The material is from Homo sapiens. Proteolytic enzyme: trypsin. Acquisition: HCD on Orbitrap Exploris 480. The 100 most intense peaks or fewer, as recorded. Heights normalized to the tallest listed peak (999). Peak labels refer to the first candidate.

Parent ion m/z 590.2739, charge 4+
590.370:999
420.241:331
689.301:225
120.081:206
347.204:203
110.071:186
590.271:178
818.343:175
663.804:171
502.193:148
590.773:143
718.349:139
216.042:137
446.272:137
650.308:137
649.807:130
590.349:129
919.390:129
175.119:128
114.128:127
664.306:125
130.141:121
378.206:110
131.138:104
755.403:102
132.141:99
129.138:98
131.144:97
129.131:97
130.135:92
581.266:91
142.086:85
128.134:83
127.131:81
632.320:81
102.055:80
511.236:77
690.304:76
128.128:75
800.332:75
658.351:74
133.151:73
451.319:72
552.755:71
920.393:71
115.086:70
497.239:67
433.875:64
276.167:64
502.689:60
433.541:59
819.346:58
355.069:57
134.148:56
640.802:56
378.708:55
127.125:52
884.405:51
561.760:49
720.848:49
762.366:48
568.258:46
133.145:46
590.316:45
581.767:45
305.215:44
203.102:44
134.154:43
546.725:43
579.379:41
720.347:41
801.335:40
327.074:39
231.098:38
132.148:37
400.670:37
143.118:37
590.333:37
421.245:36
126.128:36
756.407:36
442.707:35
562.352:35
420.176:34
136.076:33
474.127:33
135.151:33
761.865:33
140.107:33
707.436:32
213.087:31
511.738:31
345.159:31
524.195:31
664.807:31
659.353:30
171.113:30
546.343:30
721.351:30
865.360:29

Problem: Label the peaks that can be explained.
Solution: 175.119: y1, 276.167: y2, 347.204: y3, 446.272: y4, 689.301: y5, 818.343: y6, 919.390: y7, 420.241: b1, 632.320: b3, 884.405: b5, 442.707: b5++, 511.236: b6++, 561.760: b7++, 663.804: b9++, 720.347: b10++, 800.332: y6-H2O, 400.670: y6-H2O++, 552.755: b7-H2O++, 581.266: b8-H2O++, 761.865: b11-H2O++, 590.271: prec++++, 143.118: internal-VA-CO, 171.113: internal-VA, 203.102: internal-TE-CO, 213.087: internal-PD, 231.098: internal-TE, 474.127: internal-TEY(ph), 102.055: immonium E, 110.071: immonium H, 120.081: immonium F, 136.076: immonium Y, 216.042: immonium Y(ph), 305.215: whole tag, 126.128: reporter ion, 127.125: reporter ion, 127.131: reporter ion, 128.128: reporter ion, 128.134: reporter ion, 129.131: reporter ion, 129.138: reporter ion, 130.135: reporter ion, 130.141: reporter ion, 131.138: reporter ion, 131.144: reporter ion, 132.141: reporter ion, 132.148: reporter ion, 133.145: reporter ion, 133.151: reporter ion, 134.148: reporter ion, 134.154: reporter ion, 135.151: reporter ion, 421.245: b1 iso1, 511.738: b6++ iso1, 581.767: b8-H2O++ iso1, 664.306: b9++ iso1, 664.807: b9++ iso2, 690.304: y5 iso1, 720.848: b10++ iso1, 721.351: b10++ iso2, 762.366: b11-H2O++ iso1, 801.335: y6-H2O iso1, 819.346: y6 iso1, 920.393: y7 iso1

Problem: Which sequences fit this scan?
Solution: (tmtpro)-DPDHDHTGFLTEY(ph)VATR
Reliability: 99%

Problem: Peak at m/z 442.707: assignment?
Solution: m/z 442.707 represents b5++, namely the first 5 residues (DPDHD), charge 2+.

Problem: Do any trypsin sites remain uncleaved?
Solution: No.

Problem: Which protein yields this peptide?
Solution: Mitogen-activated protein kinase 1 (MAPK1, P28482), residues 175 to 191.